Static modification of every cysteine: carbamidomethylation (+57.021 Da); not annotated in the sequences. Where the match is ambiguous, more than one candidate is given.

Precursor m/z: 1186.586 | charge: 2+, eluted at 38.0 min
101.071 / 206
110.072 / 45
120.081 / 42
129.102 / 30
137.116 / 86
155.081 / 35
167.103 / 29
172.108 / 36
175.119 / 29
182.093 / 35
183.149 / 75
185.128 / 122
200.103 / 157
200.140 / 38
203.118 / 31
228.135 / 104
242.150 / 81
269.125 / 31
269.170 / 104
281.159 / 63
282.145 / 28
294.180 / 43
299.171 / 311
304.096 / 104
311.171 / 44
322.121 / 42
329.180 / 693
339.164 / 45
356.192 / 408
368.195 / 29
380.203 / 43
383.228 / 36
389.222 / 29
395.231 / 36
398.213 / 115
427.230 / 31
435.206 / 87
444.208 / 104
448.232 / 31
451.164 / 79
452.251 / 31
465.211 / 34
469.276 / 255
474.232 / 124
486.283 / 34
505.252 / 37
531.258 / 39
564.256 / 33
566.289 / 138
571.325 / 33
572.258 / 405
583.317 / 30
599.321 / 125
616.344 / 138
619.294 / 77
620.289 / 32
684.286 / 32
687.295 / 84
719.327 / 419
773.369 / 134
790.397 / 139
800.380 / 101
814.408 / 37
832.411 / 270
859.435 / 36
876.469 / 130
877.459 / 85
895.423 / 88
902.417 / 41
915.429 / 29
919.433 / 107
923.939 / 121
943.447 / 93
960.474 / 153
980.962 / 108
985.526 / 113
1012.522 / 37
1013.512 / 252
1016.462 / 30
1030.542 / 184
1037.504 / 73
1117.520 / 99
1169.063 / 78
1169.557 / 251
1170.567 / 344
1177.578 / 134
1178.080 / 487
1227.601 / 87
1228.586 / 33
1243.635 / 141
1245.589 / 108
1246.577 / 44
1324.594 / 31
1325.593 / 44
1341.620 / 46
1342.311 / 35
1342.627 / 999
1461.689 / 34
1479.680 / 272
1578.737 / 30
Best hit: QAVINGPNVHPGASMVINEDGSR(+10) - 99%
Elemental formula: C92[13C]6H160N28[15N]4O34S
Calculated monoisotopic mass: 2371.1578 Da
Matched intensity: 50%
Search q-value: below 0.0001
Taxon: Homo sapiens
Residues whose order the peaks leave open: Q1-A2, P7-N8, G12-A13, S14-V16, N18-E19, G21-S22
Assignments: 101.071 (a1); 110.072 (imm(H)); 155.081 (internal GP); 172.108 (a2); 182.093 (b2-H2O); 185.128 (y1); 200.103 (b2); 200.140 (internal IN-CO); 228.135 (internal IN); 269.125 (internal NGP); 281.159 (b3-H2O); 282.145 (b3-NH3); 299.171 (b3); 311.171 (y3-H2O); 329.180 (y3); 368.195 (internal GPNV); 395.231 (b4-NH3); 444.208 (y4); 448.232 (internal PNVH); 566.289 (b6-NH3); 583.317 (b6); 687.295 (y6); 800.380 (y7); 876.469 (b9-NH3); 895.423 (y17^2); 915.429 (y18-NH3^2); 923.939 (y18^2); 980.962 (y19^2); 1012.522 (b10-H2O); 1013.512 (b10-NH3); 1030.542 (b10); 1037.504 (y20^2); 1117.520 (y10); 1177.578 (prec-H2O^2); 1178.080 (prec-NH3^2); 1245.589 (y12); 1325.593 (y13-NH3); 1342.627 (y13); 1461.689 (y14-H2O); 1479.680 (y14); 1578.737 (y15)

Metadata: organism=Homo sapiens. The sample: strain: HEK293T; material: nuclear extract pull-down; extract: mononucleosome pull-down, in-gel digest; bait: H2AK119ub1 mononucleosome and unmodified H2A mononucleosome mixed. The protease here was trypsin. MS2 spectra: HCD, acquired on Q Exactive.